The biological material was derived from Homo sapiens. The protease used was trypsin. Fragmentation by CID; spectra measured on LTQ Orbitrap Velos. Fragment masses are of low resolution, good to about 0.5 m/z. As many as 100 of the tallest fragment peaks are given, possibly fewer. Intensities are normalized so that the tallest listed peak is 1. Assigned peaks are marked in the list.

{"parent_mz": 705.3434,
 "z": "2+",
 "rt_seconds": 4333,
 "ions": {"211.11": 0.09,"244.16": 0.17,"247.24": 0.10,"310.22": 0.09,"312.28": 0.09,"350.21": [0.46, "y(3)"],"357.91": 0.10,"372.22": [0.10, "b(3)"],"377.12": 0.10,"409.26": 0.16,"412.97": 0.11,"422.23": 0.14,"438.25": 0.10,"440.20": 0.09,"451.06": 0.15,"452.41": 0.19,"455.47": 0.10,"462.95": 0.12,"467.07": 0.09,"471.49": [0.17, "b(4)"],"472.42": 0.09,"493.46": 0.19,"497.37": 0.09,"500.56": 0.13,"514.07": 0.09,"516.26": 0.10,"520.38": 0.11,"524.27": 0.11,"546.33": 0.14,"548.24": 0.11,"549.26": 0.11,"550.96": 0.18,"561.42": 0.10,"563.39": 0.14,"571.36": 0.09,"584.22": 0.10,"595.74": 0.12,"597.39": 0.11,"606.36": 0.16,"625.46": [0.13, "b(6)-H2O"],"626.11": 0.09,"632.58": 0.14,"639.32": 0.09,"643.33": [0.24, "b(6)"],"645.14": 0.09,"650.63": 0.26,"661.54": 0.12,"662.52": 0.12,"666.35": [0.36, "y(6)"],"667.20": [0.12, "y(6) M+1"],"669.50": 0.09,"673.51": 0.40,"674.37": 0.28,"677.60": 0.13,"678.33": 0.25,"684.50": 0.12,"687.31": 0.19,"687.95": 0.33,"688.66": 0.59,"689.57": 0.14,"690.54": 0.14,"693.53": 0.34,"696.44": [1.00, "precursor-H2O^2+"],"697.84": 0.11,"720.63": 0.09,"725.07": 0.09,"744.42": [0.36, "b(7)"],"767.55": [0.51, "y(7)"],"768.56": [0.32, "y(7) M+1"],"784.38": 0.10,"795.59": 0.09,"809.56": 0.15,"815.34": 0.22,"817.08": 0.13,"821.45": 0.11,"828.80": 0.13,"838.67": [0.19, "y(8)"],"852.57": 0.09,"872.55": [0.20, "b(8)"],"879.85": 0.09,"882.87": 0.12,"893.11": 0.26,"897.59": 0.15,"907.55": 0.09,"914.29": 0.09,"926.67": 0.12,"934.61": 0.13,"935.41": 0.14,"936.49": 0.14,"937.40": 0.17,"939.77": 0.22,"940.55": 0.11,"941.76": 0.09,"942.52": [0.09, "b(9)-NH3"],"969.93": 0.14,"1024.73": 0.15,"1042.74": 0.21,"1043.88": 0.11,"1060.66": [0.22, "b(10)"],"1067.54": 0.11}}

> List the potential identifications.
EIEVTATQSTPSF
Probability correct: 99%

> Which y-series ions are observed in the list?
y3, y6, y7 and y8.

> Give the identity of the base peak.
Assignment for m/z 696.44: precursor-H2O^2+, i.e. the whole peptide after loss of water.